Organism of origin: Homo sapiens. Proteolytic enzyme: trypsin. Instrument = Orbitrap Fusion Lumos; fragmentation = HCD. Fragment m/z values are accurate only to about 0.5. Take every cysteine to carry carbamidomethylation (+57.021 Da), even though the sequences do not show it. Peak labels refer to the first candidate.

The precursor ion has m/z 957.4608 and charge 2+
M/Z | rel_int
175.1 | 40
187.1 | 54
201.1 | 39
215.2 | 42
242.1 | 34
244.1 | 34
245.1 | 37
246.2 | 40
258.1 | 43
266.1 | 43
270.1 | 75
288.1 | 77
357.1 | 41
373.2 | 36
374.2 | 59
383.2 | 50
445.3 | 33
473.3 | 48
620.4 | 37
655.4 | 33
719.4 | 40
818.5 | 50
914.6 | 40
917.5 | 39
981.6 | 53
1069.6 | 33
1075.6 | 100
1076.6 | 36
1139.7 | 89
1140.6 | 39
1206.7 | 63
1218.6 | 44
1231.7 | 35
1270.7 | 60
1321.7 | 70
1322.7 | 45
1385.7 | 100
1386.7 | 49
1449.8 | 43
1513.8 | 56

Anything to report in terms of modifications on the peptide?
Yes, specifically oxidation on M13.

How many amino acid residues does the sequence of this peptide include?
Residues: 18.

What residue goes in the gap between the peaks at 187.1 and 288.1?
A residue mass of 101.0, that of threonine (T), matches the observed gap of 101.0.

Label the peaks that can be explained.
y1 at 175.1, b2 at 187.1, y2 at 246.2, b3-H2O at 270.1, b3 at 288.1, a4 at 373.2, y4 at 374.2, b4-H2O at 383.2, y5 at 473.3, y6 at 620.4, y7 at 719.4, y8 at 818.5, y9 at 981.6, y11 at 1139.7, y11 M+1 at 1140.6, y12 at 1270.7, y13 at 1385.7, y13 M+1 at 1386.7, y14 at 1513.8

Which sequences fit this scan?
DATLQDMGTYVVM(+15.99)VGAAR - very strong

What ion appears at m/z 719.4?
That peak, m/z 719.4, is y7: the last 7 residues (VMVGAAR), charge 1+.

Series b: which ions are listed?
b2 and b3.

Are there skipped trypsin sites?
None were missed.

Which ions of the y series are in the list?
y1, y2, y4, y5, y6, y7, y8, y9, y11, y12, y13 and y14.